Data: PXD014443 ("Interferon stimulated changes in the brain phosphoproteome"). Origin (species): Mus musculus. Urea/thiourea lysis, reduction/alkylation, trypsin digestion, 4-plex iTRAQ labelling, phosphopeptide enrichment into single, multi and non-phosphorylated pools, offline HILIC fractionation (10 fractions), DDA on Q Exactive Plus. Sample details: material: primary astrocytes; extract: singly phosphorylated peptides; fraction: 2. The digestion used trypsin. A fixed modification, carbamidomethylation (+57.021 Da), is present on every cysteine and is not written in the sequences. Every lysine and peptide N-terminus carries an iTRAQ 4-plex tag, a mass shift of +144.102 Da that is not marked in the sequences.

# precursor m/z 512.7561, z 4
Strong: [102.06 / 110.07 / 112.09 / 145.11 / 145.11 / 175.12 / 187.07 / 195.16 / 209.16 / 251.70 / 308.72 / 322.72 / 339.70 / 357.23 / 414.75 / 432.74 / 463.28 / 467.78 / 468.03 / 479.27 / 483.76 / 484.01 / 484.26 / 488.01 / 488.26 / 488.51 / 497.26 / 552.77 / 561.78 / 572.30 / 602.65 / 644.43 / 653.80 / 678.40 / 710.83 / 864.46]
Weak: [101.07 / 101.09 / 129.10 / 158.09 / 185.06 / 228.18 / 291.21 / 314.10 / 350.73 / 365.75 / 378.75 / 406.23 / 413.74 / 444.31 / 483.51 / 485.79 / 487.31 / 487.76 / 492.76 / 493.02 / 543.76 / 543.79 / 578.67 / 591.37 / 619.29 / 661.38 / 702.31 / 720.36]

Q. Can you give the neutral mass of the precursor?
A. 2046.995 Da, i.e. (m/z − 1.00728) × 4.

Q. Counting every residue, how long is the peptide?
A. Peptide length = 14 residues.

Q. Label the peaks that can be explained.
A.
  175.12 y1 +R
  591.37 y4 +SGK
  678.40 y5 +S
  339.70 y5^2
  864.46 y7 +GE
  432.74 y7^2
  497.26 y8^2 +E
  561.78 y9^2 +E
  619.29 y10^2 +D
  209.16 b1^2 +K
  644.43 b3 +LN
  322.72 b3^2
  158.09 y1-NH3
  487.31 y3-NH3
  661.38 y5-NH3
  552.77 y9-H2O^2
  653.80 y11-H3PO4^2
  710.83 y12-H3PO4^2
  357.23 b4-H3PO4^2
  414.75 b5-H3PO4^2
  479.27 b6-H3PO4^2
  543.79 b7-H3PO4^2
  572.30 b8-H3PO4^2
  488.26 parent-H3PO4^4
  187.07 int(EG)
  102.06 E immonium
  112.09 R-NH3 immonium
  145.11 intact tag
  488.51 parent-H3PO4^4 13C

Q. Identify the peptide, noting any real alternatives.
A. KLNS[Phospho]DEEGESSGKR
Chance of being right: 0.99

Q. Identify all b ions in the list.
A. b1 and b3.

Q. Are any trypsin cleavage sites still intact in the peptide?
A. Yes; the enzyme missed 2, after K1 and K13.